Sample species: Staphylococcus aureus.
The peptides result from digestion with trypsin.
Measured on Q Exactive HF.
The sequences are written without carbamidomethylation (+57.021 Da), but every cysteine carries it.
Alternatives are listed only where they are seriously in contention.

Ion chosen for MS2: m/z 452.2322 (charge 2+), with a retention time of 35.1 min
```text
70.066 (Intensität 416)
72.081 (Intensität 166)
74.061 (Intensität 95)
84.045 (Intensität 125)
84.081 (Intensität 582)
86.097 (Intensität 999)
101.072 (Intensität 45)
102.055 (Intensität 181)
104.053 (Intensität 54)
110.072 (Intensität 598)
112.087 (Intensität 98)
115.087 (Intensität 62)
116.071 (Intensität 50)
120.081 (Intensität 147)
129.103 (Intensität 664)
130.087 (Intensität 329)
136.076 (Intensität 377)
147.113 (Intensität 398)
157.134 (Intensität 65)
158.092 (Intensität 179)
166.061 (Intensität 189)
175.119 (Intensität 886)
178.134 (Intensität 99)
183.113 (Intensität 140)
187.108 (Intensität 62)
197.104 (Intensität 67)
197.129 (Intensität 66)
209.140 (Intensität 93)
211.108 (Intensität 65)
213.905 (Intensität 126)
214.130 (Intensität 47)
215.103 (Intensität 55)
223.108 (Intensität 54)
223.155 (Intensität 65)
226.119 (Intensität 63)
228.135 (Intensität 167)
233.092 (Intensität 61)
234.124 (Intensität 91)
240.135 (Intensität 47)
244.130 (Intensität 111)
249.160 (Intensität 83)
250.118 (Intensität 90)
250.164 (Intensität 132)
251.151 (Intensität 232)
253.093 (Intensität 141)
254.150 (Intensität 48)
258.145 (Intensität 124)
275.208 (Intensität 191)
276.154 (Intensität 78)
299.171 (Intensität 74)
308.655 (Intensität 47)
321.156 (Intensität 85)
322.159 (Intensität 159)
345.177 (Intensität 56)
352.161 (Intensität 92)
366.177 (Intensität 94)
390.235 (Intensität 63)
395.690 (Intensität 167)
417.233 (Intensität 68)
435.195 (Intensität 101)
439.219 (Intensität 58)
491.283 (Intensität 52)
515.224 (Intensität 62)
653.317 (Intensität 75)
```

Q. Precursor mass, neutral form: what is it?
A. Taking the proton mass 1.00728 off the m/z and then multiplying by 2 gives 902.450 Da.

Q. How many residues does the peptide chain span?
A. Number of residues: 7.

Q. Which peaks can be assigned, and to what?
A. 147.113 y1, 276.154 y2, 439.219 y3, 653.317 y5, 395.690 y6^2+, 251.151 b2, 366.177 b3, 129.103 y1-18, 130.087 y1-17, 258.145 y2-18, 223.155 a2, 352.161 int. HDV, 515.224 int. HDVY, 72.081 V immonium, 84.045 E-18 immonium, 84.081 K-17 immonium, 86.097 L/I immonium, 102.055 E immonium, 110.072 H immonium, 136.076 Y immonium

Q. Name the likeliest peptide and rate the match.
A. LHDVYEK
Chance of being right: 0.99

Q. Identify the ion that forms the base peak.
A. The identity of the m/z 86.097 peak is L/I immonium: the immonium ion of leucine or isoleucine.

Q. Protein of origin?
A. Glutamyl-tRNA(Gln) amidotransferase subunit A (gatA, Q9RF07), residues 478 to 484.

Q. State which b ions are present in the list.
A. b2 and b3.

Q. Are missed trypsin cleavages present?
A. None.